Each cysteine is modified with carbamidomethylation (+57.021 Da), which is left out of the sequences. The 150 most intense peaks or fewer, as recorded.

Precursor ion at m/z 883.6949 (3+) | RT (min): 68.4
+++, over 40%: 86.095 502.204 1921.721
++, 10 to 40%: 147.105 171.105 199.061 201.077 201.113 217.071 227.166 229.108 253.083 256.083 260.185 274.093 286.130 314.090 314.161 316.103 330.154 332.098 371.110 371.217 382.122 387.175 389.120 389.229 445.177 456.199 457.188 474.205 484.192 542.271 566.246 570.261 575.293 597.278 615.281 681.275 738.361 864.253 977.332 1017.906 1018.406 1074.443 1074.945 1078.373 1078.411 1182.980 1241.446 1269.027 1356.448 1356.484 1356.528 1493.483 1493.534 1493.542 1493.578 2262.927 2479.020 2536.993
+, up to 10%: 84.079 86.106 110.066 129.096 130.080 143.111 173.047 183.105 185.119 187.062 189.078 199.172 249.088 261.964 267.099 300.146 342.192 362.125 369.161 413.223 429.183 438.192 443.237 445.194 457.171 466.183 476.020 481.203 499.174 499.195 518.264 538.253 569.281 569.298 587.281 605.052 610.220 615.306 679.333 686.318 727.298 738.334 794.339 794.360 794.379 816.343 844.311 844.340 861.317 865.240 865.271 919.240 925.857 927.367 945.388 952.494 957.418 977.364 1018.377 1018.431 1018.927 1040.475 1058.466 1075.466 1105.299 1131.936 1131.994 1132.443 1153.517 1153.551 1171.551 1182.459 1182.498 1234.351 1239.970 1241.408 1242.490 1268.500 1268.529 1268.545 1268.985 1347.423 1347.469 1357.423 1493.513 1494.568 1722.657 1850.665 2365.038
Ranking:
1. GLDTAVDMEDFFDEVLDDEAM(+15.99)QK [50%]
2. GLDTAVDM(+15.99)EDFFDEVLDDEAMQK [10%]
Peak assignments for the first candidate:
imm(L/I) 86.095
y6(2+) 369.161
y10(2+) 597.278
y20(2+) 1182.498
y19 2262.927
y21 2479.020

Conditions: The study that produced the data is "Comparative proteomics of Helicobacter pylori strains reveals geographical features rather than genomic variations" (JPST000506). Enzyme used for proteolysis: trypsin.